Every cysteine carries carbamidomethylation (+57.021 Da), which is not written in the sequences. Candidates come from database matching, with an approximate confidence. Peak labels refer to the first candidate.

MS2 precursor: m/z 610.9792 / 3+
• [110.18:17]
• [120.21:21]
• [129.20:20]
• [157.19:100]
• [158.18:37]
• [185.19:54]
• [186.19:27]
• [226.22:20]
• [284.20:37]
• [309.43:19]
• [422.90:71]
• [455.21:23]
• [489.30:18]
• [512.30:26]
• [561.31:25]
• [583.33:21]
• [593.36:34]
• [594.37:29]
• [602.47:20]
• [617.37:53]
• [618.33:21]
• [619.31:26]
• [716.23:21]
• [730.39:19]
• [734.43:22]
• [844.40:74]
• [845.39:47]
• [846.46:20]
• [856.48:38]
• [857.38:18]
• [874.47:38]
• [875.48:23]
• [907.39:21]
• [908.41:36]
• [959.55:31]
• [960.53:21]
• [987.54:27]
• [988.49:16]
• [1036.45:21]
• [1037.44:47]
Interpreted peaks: 284.20 is y2, 619.31 is y5, 844.40 is y7, 422.90 is y7 2+, 489.30 is b4, 617.37 is b5, 309.43 is b5 2+, 730.39 is b6, 874.47 is b8, 987.54 is b9, 856.48 is b8-H2O, 129.20 is a1 or y1-H2O, 110.18 is immonium H, 120.21 is immonium F, 618.33 is b5 isotope, 845.39 is y7 isotope, 857.38 is b8-H2O isotope, 875.48 is b8 isotope, 988.49 is b9 isotope
Hits:
  RFGQQLGSLPQGYDHK	90%
Modified residues: none
Monoisotopic mass: 1829.9173 Da
Bond coverage: 7 of 15
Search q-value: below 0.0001

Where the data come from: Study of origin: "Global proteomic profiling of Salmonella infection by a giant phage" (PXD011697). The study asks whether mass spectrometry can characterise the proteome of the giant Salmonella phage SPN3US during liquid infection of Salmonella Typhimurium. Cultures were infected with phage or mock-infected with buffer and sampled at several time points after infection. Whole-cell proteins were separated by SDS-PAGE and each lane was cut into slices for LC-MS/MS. Conditions of this sample: organism: Salmonella enterica serovar Typhimurium; material: cells; medium: M9CA medium with glucose. Protease: trypsin. The instrument used was Orbitrap Fusion Lumos. MS2 resolution: low (0.5 m/z tolerance).